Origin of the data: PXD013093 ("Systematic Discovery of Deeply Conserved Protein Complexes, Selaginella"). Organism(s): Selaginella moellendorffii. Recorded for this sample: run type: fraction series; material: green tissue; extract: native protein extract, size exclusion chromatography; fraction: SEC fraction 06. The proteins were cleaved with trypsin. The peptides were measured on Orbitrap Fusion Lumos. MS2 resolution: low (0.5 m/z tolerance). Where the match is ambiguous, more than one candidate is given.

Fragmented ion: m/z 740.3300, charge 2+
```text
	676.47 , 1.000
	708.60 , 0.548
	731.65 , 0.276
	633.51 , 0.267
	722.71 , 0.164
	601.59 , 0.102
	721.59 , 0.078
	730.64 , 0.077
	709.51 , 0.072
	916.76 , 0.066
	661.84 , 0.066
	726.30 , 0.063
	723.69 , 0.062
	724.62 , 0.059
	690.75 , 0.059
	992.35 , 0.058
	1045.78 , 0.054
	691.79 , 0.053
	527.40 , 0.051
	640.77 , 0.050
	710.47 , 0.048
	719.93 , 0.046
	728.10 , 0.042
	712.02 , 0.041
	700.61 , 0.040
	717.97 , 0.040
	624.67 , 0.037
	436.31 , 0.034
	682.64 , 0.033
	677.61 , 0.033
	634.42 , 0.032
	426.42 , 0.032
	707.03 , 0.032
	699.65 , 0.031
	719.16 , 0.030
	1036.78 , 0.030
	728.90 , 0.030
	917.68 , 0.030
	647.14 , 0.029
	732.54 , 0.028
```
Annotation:
426.42,y3+
527.40,y4+
633.51,y10++
640.77,y5+
731.65,parent-H2O++
916.76,y7+
917.68,y7+ iso1
1036.78,b9-H2O+
1045.78,y8+
Plausible peptides:
#1 VDGYEEM(+15.99)LTHNR, 0.99
Elemental formula: C61H94N18O23S | Calculated mass: 1478.6460 Da | Share of listed intensity explained: 22% | Source protein: NADH dehydrogenase [ubiquinone] iron-sulfur protein 2 (nad7, F2YI96) | Position in protein: 189-200 | Taxon: Selaginella moellendorffii | Residues whose order the peaks leave open: V1-D2, G3-Y4, E6-M7, H10-R12